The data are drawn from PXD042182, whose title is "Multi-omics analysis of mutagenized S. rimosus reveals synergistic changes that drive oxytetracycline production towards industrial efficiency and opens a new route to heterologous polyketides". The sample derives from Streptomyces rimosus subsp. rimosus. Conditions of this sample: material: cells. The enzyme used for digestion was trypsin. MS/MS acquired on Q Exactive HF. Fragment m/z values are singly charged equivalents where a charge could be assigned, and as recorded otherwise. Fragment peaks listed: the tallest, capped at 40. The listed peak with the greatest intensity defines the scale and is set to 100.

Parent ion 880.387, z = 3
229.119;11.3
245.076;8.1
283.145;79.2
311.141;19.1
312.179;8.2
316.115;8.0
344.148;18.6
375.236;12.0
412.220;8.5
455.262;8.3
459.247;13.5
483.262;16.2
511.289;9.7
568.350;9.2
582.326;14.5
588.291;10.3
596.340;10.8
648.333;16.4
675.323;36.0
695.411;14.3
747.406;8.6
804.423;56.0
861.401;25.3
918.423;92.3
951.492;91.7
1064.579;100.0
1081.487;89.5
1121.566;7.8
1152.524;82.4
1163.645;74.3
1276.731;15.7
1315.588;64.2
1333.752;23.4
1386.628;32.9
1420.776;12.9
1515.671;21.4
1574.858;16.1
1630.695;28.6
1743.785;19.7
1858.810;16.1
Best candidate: YFNGADLDLDEAYAYGWSEFHR
Match confidence: confident, 99%
Next best: none found
PTMs: none | Elemental formula: C122H159N29O38 | Matched intensity: 57% | Cleavages seen: 15 of 21 | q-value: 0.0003 | Protein match: DUF885 domain-containing protein (SRIMR7_37235, A0ABY3ZEA7) | Protein's organism: Streptomyces rimosus
Assignments: 312.179 y2, 459.247 y3, 588.291 y4, 675.323 y5, 861.401 y6, 918.423 y7, 1081.487 y8, 1152.524 y9, 1315.588 y10, 1386.628 y11, 1515.671 y12, 1630.695 y13, 1743.785 y14, 1858.810 y15, 311.141 b2, 283.145 a2, 229.119 internal DL, 245.076 internal DE, 316.115 internal DEA, 344.148 internal DLD